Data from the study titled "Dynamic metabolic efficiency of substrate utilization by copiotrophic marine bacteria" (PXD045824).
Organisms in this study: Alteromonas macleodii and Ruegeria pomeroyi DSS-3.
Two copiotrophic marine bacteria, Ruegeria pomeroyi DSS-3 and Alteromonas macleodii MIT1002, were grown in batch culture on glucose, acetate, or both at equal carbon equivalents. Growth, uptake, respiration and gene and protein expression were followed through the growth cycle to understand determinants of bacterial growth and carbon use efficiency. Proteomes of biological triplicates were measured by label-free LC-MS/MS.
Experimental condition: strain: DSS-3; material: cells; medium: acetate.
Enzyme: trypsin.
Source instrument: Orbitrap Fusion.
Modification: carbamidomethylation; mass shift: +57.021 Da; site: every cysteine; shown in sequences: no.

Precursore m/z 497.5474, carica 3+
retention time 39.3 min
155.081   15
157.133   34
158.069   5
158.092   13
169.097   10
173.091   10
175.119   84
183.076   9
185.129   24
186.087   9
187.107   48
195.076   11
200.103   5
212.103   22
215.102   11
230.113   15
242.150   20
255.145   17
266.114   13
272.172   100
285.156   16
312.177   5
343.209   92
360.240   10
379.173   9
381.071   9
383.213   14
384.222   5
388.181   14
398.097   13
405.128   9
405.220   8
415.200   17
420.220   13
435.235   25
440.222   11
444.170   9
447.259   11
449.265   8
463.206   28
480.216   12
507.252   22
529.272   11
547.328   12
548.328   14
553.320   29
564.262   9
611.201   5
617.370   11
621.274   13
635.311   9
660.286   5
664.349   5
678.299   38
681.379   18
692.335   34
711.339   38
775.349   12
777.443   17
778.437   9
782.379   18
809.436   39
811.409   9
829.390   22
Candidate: MDDTAQHGAEPYR, highly likely
Elemental formula: C61H91N19O23S
Explained intensity: 17%
Backbone bonds with an ion: 5 of 12
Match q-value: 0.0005
Observed mass: 1489.620 Da
Order not fixed by the main ion series: M1-Q6, A9-E10, P11-Y12
Annotation: y1 (175.119), y3 (435.235), y5 (635.311), y6 (692.335), y7 (829.390), y7^2 (415.200), y1-NH3 (158.092)
Probably co-isolated: ALGAQGIAHR (2+), giving b2 (185.129), b3 (242.150), y2 (312.177), y3 (383.213), y5 (553.320), y6 (681.379), y8 (809.436)